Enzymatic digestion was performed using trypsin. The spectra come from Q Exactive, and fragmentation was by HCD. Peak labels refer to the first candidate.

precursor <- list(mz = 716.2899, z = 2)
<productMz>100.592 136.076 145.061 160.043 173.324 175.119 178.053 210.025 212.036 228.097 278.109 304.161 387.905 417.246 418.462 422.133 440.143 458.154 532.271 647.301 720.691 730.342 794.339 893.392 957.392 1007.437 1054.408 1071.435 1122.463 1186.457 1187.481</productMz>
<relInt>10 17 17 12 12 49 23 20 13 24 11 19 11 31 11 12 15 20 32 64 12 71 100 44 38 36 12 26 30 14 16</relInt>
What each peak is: 136.076 = Y immonium, 145.061 = b2, 175.119 = y1, 228.097 = b3-18, 304.161 = y2, 417.246 = y3, 458.154 = b5-17, 532.271 = y4, 647.301 = y5, 794.339 = y6, 893.392 = y7-64, 957.392 = y7, 1007.437 = y8-64, 1054.408 = y8-17, 1071.435 = y8, 1122.463 = y9-64, 1186.457 = y9
ID: GSTDNYM[Oxidation]DDIER, probability 99%
Molecular formula: C56H86N16O26S; Mass error: +2.3 ppm; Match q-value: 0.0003